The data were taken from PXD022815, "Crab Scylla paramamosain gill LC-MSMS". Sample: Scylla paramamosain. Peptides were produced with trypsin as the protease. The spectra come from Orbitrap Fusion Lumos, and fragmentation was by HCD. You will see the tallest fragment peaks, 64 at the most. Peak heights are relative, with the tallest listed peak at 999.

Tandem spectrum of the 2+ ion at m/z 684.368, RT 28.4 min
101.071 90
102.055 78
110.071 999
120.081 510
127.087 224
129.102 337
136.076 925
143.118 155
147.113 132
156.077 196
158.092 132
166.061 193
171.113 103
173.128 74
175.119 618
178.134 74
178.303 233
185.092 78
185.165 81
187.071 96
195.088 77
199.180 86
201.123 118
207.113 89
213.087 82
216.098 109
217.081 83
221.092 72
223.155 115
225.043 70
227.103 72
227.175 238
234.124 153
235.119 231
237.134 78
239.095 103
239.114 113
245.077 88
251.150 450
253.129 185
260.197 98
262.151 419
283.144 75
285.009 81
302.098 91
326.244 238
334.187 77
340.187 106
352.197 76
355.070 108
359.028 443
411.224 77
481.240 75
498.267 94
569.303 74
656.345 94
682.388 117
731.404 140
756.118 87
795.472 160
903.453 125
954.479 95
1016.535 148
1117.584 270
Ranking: {"LHTLGDQLLDSR": "very high, 99%"}
Modifications: none | Calculated monoisotopic mass: 1366.7205 Da | Intensity explained: 32% | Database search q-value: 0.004 | Precursor neutral mass: 1366.721 Da
Marked peaks: y(1) (175.12), y(2) (262.15), y(6) (731.40), y(8) (903.45), y(9) (1016.54), y(10) (1117.58), b(2) (251.15), b(3) (352.20), y(1)-17 (158.09), b(3)-18 (334.19), a(2) (223.16), Q immonium (101.07), H immonium (110.07)